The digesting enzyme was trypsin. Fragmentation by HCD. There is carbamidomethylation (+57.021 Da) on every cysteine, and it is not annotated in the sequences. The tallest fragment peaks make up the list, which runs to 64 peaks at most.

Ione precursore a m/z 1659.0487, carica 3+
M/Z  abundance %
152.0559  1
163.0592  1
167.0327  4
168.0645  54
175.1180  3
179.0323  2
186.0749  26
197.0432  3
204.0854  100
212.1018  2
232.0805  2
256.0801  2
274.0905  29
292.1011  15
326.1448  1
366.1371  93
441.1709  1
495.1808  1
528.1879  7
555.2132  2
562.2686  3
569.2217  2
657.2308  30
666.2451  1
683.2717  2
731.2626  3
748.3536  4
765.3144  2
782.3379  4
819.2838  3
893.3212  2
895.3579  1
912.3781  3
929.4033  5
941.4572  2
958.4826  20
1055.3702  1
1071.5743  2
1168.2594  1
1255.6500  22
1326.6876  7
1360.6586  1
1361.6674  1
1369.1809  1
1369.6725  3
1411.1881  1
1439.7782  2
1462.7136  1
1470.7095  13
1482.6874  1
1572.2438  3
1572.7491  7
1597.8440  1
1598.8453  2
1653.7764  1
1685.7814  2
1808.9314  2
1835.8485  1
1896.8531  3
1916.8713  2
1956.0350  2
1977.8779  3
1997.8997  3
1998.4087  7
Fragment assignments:
175.12  y1 +R
562.27  y5
748.35  y6 +W
958.48  y8 +PI
1071.57  y9 +I
1255.65  y11 +PS
1326.69  y12 +A
1439.78  y13 +L
1597.84  y15 +GT
1808.93  y17 +PN
212.10  b2 +NP
326.14  b3 +N
555.21  b5 +ND
683.27  b6 +Q
782.34  b7 +V
929.40  b8 +F
1482.69  b14
941.46  y8-NH3
666.25  b6-NH3
765.31  b7-NH3
912.38  b8-NH3
168.06  oxonium HexNAc-2H2O
186.07  oxonium HexNAc-H2O
204.09  oxonium HexNAc
274.09  oxonium NeuAc-H2O
292.10  oxonium NeuAc
366.14  oxonium HexHexNAc
528.19  oxonium Hex2HexNAc
657.23  oxonium HexHexNAcNeuAc
1369.18  Y0++
1470.71  Y1++
1572.24  Y2++
441.17  int(PNND)
1369.67  Y0++ iso1
1572.75  Y2++ iso1
1598.85  y15 iso1
Match: NPNNDQVFPN[Glycan:HexNAc4Hex7NeuAc1]GTLAPSIPIWGGSWR, probability 90%
Bond coverage: 15 of 24
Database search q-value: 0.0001
Neutral mass: 4974.124 Da
Stretches of unproven order: N1-P2, N4-D5, P9-N10, G11-T12, P15-S16, P18-I19, G21-W24